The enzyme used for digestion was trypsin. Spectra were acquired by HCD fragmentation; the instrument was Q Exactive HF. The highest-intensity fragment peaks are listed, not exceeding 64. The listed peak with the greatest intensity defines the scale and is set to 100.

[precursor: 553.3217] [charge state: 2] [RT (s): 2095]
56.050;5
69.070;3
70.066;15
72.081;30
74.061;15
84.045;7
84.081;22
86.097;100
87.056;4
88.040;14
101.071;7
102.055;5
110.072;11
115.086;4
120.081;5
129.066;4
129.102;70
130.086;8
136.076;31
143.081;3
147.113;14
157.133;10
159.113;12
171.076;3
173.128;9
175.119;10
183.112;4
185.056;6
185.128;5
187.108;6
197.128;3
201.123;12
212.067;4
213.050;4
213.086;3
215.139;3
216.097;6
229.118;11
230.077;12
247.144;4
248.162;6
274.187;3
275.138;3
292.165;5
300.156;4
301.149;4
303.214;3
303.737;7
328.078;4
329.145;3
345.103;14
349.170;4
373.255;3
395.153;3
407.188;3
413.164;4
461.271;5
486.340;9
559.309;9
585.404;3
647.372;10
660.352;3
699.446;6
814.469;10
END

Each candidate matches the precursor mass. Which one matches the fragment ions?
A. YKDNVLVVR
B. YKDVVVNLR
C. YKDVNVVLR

(A)

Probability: 0.99
Peak labels: 72.081: imm. V | 84.081: imm. K-17 | 86.097: imm. L/I | 87.056: imm. N | 88.040: imm. D | 136.076: imm. Y | 175.119: y1 | 274.187: y2 | 275.138: b2-17 | 292.165: b2 | 329.145: internal-DNV | 373.255: y3 | 407.188: b3 | 486.340: y4 | 585.404: y5 | 699.446: y6 | 814.469: y7